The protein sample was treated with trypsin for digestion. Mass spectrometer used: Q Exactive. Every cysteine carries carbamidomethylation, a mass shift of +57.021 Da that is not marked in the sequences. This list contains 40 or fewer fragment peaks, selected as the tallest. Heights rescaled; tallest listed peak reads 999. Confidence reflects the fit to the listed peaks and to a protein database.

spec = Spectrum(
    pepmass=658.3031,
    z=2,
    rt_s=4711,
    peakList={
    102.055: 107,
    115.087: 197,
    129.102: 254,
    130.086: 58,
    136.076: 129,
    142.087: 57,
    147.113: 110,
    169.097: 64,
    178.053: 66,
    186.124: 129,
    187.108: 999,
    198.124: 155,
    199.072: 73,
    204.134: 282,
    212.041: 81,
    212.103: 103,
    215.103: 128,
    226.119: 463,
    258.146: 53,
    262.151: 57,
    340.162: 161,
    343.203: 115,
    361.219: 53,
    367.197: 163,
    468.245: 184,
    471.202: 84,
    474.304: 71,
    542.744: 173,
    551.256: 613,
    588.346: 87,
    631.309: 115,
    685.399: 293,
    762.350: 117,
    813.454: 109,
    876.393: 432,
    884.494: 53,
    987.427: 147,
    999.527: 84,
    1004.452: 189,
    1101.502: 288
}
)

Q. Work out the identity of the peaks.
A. 147.113 is y1 | 204.134 is y2 | 367.197 is y3 | 468.245 is y4 | 631.309 is y5 | 762.350 is y6 | 876.393 is y7 | 1004.452 is y8 | 1101.502 is y9 | 551.256 is y9++ | 215.103 is b2 | 129.102 is y1-H2O | 130.086 is y1-NH3 | 186.124 is y2-H2O | 987.427 is y8-NH3 | 542.744 is y9-NH3++ | 187.108 is a2 | 198.124 is internal PQ-CO | 226.119 is internal PQ | 340.162 is internal PQN | 471.202 is internal PQNM | 136.076 is imm Y

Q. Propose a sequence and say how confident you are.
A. DVPQNMYTYGK
Match confidence: 0.99
Not ruled out: nothing close

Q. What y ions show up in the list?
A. y1, y2, y3, y4, y5, y6, y7, y8 and y9.